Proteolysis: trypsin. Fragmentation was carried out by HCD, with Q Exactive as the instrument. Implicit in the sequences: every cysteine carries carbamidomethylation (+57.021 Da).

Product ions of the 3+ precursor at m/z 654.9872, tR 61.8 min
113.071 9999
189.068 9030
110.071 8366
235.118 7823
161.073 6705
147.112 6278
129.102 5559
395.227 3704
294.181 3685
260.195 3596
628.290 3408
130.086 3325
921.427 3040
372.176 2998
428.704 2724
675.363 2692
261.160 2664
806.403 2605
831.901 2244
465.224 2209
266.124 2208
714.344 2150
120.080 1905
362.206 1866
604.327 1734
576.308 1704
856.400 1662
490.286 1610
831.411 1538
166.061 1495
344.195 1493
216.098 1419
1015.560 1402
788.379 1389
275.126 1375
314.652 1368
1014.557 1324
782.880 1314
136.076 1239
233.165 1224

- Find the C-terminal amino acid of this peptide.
  Lysine, i.e. K.

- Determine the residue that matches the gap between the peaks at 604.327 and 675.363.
  That is a gap of 71.036, so it matches alanine (A) (residue mass 71.037).

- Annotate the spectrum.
  * 189.07 = b2
* 110.07 = Imm-H
* 235.12 = int. PH
* 161.07 = a2
* 147.11 = y1
* 129.10 = y1-H2O
* 260.20 = y2
* 628.29 = int. PHHQGA
* 130.09 = y1-NH3
* 921.43 = y8
* 372.18 = int. PHH
* 675.36 = y6
* 806.40 = y7
* 465.22 = b9^2
* 266.12 = int. HQ
* 714.34 = y13^2
* 604.33 = y5
* 490.29 = y4
* 831.41 = y15^2
* 216.10 = int. NT
* 275.13 = int. HH
* 782.88 = y14^2

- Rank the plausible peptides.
  GMIPHHQGAIDMANTELK
Conf.: 99%
Runners-up: nothing close

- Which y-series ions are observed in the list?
  y1, y2, y4, y5, y6, y7, y8, y13, y14 and y15.

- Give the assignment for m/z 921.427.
  The ion y8 accounts for m/z 921.427: the last 8 residues (DMANTELK), charge 1+.